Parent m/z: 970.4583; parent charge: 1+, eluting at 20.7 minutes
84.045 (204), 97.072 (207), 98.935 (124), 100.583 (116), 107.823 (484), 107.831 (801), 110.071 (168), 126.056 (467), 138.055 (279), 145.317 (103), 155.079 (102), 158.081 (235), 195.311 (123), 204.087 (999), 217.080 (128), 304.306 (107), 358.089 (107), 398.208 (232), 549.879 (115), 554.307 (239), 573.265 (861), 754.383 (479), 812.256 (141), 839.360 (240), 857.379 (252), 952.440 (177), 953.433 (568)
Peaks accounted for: 398.208 y(3); 554.307 y(4); 754.383 y(6); 217.080 b(2); 573.265 b(5); 839.360 b(7); 952.440 precursor-H2O; 953.433 precursor-NH3; 84.045 E-H2O immonium; 110.071 H immonium
Likeliest peptide: SEAERHEL
Conf.: 98%
Calculated mass: 969.4516 Da | Precursor mass error: -0.6 ppm | Cleavages seen: 4 of 7 | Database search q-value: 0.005 | From protein: Endoplasmic reticulum-Golgi intermediate compartment protein 3 (ERGIC3, Q9Y282) | Taxon: Homo sapiens | Order not shown by the fragments: S1-E2, A3-E4, H6-E7

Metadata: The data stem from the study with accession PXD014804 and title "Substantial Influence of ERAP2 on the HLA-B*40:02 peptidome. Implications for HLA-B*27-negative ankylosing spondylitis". Sample from Homo sapiens. The sample: strain: HMy2.C1R transfected with HLA-B*40:02; material: B lymphoblastoid cells; extract: HLA class I-bound peptides (W6/32 immunoaffinity, acid elution). A protease was not used on the sample before the peptides were measured. Note that the data were acquired on Q Exactive with HCD fragmentation.